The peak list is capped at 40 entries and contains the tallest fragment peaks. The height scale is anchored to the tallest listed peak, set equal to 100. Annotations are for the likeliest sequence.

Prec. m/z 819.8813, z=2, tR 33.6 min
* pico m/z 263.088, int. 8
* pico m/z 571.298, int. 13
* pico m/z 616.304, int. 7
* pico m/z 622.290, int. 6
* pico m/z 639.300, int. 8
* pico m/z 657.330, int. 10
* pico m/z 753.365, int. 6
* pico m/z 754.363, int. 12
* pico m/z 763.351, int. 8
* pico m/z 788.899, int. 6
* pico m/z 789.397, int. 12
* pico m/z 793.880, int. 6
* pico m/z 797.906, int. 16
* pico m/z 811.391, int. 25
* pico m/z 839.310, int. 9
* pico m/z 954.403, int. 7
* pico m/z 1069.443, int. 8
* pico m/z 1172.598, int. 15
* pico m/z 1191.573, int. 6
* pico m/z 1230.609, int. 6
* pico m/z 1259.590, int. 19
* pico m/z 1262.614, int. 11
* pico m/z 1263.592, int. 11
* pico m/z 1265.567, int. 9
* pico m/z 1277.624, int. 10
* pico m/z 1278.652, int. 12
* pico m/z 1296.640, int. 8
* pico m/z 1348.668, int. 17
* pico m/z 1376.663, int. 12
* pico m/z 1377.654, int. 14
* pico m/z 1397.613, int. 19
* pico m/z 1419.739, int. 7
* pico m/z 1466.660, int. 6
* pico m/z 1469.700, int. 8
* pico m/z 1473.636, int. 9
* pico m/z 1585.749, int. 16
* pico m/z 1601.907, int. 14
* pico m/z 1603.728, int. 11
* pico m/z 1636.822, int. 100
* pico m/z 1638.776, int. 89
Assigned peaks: 263.088 -> y2 | 839.310 -> y7 | 1397.613 -> y12 | 763.351 -> y13²⁺ | 571.298 -> b5 | 1277.624 -> b11 | 639.300 -> b11²⁺ | 1376.663 -> b12 | 753.365 -> b13²⁺ | 1259.590 -> b11-H2O
Top candidate: LQSELKTM[Oxidation]QDSVED
Certainty: 99%
Modified residues: oxidation on M8 | Formula: C66H111N17O29S | Precursor error: +1.6 ppm | Share of listed intensity explained: 19% | Backbone bonds with an ion: 7 of 13 | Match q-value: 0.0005 | Organism: Homo sapiens | Measured neutral mass: 1637.748 Da

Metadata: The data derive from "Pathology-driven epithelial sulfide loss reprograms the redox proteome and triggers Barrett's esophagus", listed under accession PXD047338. Species sampled: Homo sapiens. The sample: material: esophageal biopsy. The peptides result from digestion with trypsin. Source instrument: timsTOF Pro 2.